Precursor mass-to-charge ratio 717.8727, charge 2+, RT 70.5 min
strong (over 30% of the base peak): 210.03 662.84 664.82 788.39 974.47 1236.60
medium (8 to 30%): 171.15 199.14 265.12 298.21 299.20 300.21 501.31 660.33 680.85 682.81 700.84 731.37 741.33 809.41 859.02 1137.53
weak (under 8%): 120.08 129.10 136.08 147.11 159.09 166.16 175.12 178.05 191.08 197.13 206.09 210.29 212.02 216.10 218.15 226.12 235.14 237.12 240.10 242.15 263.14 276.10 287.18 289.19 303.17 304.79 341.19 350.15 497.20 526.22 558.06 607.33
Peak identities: 147.11: y1 +K, 218.15: y2 +A, 289.19: y3 +A, 660.33: y7, 731.37: y8 +A, 788.39: y9 +G, 974.47: y10 +W, 1137.53: y11 +Y, 1236.60: y12 +V, 199.14: b2 +VV, 129.10: y1-H2O, 171.15: a2, 235.14: int. VY-CO, 263.14: int. VY, 350.15: int. YW, 136.08: imm(Y), 159.09: imm(W)
Putative peptide: VVVYWGAGNEAAAK [99%]
Theoretical neutral mass: 1433.7303 Da | Precursor error: +0.4 ppm | Bonds covered: 9 of 13 | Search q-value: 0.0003 | Protein: Long-chain-fatty-acid--CoA ligase (CHLRE_13g566650v5, A0A2K3CZB0) | Position in protein: 179-192 | Neutral mass: 1433.731 Da | Stretches of unproven order: G8-A11

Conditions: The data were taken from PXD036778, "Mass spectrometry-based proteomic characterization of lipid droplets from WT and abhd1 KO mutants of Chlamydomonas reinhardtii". Material from Chlamydomonas reinhardtii was analysed. The sample: material: isolated lipid droplets; treatment: nitrogen starvation; genotype: abhd1-2 knockout. Cleaved with trypsin. Mass spectrometer used: Q Exactive HF.